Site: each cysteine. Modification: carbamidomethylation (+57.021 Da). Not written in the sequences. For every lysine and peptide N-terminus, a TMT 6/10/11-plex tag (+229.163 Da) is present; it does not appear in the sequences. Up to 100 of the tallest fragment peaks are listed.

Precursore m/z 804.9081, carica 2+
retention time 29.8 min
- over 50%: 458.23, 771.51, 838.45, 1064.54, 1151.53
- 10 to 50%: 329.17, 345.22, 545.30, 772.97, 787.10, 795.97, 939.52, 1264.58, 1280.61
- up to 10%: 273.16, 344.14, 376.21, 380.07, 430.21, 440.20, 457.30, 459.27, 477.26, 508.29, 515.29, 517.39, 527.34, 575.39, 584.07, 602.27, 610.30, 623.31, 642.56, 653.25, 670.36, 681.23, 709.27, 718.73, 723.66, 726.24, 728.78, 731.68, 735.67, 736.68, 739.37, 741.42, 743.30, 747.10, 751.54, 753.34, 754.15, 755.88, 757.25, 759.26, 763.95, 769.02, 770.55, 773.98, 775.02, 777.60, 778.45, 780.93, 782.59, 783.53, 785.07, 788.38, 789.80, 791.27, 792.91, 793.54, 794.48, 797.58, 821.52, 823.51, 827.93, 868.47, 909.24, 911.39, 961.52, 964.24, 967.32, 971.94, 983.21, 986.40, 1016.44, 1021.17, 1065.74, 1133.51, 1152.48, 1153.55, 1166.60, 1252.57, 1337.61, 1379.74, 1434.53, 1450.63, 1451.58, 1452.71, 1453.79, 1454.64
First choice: DLSPEPAPDEGPR (99%)
Mods: only the fixed ones | Monoisotopic mass: 1607.7994 Da | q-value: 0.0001 | Protein's organism: Homo sapiens
Peaks accounted for: 329.17: y3; 670.36: y6; 741.42: y7; 838.45: y8; 1064.54: y10; 1151.53: y11; 1264.58: y12; 345.22: b1; 545.30: b3; 771.51: b5; 868.47: b6; 939.52: b7; 1280.61: b10; 1337.61: b11; 653.25: y6-NH3; 527.34: b3-H2O; 753.34: b5-H2O; 430.21: a2; 517.39: a3; 1252.57: a10; 458.23: y4 or b2; 795.97: precursor-H2O++; 1152.48: y11 iso1

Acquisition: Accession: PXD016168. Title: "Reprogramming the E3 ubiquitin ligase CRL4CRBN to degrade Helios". Sample species: Homo sapiens. The protease here was trypsin. The spectra come from Orbitrap Fusion Lumos, and fragmentation was by CID. Low-resolution MS/MS; allow 0.5 m/z on fragment masses.